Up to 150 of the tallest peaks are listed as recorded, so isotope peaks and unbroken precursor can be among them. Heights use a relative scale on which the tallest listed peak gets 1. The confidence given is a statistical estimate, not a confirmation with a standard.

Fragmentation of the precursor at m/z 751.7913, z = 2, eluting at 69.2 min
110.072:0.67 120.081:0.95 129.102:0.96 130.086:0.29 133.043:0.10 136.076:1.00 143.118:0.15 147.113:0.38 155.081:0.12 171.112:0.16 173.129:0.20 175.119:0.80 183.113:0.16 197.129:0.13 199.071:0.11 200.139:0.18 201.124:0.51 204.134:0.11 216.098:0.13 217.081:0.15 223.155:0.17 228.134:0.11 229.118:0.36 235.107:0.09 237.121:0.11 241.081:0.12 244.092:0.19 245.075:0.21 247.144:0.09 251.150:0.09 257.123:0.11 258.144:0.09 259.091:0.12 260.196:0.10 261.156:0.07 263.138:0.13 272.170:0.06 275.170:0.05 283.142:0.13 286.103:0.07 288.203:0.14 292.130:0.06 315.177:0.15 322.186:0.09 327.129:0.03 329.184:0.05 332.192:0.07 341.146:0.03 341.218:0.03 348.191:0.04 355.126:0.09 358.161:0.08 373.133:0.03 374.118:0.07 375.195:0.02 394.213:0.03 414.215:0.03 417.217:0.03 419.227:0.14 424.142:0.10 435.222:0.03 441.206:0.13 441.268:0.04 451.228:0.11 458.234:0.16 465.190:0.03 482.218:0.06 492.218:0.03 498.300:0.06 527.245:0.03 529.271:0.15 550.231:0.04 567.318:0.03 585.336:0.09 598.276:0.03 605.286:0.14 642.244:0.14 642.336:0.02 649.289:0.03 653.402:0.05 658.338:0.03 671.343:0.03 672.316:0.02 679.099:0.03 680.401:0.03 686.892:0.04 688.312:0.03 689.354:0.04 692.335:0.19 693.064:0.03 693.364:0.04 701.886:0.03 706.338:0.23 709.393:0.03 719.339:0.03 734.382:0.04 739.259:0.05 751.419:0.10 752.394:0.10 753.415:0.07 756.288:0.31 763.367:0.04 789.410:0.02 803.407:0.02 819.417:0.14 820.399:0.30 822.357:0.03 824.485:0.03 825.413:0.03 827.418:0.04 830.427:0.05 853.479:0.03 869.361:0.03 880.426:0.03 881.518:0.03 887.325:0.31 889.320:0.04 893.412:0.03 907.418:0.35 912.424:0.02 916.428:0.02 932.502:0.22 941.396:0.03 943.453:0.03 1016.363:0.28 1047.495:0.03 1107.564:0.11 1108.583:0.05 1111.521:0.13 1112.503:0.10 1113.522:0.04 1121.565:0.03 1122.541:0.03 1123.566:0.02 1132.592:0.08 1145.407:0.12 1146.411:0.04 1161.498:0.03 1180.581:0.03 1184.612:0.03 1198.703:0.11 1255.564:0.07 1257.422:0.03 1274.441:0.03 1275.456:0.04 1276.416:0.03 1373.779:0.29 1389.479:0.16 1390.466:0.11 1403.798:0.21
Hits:
1) IDEEEMNC[Carbamidomethyl]C[Carbamidomethyl]FR (99%)
Chemical formula: C59H91N17O23S3; Matched intensity: 25%; Bond coverage: 10 of 10; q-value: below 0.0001; Protein match: C2 NT-type domain-containing protein (G4VLA4); Taxon: Schistosoma mansoni; Stretches of unproven order: none
Ion assignments: 120.081 imm(F) | 133.043 imm(C(cam)) | 175.119 y1 | 201.124 a2 | 229.118 b2 | 322.186 y2 | 358.161 b3 | 374.118 DEE internal | 465.190 y3-NH3 | 482.218 y3 | 642.244 y4 | 739.259 y5-NH3 | 756.288 y5 | 887.325 y6 | 1016.363 y7 | 1145.407 y8 | 1146.411 y8+i | 1257.422 y9-NH3 | 1274.441 y9 | 1275.456 y9+i | 1389.479 y10

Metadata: organism=Schistosoma mansoni. Experimental condition: material: male head; time: adult, 45 days after mouse infection; sex: male. Proteolysis: trypsin.